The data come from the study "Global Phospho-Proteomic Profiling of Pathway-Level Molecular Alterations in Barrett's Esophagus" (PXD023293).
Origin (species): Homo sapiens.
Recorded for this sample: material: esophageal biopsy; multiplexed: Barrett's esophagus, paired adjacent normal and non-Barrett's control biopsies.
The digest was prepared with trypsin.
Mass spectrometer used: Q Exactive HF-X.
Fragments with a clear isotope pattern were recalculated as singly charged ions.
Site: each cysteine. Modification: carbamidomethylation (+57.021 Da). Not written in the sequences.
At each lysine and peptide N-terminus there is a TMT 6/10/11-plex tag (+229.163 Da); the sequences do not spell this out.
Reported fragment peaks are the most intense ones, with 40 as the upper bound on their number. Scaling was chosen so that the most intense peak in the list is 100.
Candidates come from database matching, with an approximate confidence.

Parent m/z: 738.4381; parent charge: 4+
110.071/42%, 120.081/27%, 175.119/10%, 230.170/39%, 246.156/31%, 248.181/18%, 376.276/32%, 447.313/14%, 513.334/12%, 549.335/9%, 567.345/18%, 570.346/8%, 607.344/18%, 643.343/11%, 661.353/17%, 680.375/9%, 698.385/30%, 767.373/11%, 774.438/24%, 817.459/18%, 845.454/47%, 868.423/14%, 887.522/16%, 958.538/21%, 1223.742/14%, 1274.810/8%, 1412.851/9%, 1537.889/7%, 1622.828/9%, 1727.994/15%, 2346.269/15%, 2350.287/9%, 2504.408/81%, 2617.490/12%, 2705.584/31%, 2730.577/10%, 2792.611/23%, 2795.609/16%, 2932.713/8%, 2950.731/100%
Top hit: LQNEILKDLSDGIHVVKDAR (prob. 60%)
Fragment ions:
2950.731	precursor
110.071	imm(H)
230.170	intact tag
2705.584	b18
246.156	y2
567.345	b3-H2O
1727.994	b11
1223.742	y9
175.119	y1
1412.851	b8